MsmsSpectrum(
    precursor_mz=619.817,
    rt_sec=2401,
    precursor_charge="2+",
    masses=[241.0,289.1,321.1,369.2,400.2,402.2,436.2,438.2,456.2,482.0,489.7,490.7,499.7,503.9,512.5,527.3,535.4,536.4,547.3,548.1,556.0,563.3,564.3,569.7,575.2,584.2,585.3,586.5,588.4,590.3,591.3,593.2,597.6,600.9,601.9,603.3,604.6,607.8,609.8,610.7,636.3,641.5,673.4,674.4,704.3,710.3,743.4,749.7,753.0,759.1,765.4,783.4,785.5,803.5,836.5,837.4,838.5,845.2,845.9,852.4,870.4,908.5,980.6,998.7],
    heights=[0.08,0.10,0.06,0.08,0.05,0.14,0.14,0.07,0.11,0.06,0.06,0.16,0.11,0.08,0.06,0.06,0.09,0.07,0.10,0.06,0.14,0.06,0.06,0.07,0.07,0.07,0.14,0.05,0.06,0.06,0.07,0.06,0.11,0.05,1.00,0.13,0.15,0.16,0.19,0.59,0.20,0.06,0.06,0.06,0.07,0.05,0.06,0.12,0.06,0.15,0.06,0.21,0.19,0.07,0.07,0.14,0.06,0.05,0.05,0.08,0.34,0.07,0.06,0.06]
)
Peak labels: b2 (241.0), y3 (321.1), b3 (369.2), y4 (436.2), b4-18 (438.2), b4 (456.2), y9-18^2+ (490.7), y9^2+ (499.7), y5 (535.4), b5-18 (585.3), b5 (603.3), precursor-18^2+ (610.7), y6 (636.3), b6 (704.3), y7-18 (765.4), y7 (783.4), b7-18 (785.5), b7 (803.5), y8-18 (852.4), y8 (870.4)
Peptide: (fo)-VLQSFTVDSSK
Assignment confidence: 90%
Other contenders: none in contention
Chemical formula: C54H87N13O20
Matched intensity: 40%
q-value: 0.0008
Neutral mass: 1237.619 Da

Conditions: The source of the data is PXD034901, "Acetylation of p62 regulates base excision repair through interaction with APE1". Sampled organism(s): Homo sapiens. The sample: material: cells; genotype: Flag-p62 K264Q (acetylation-mimic) expression; treatment: pull-down bait Flag-p62-K264Q; extract: Flag-M2 affinity purification. enzyme=trypsin. Acquired on LTQ Orbitrap Elite with CID. Expect fragment mass errors of up to 0.5 m/z.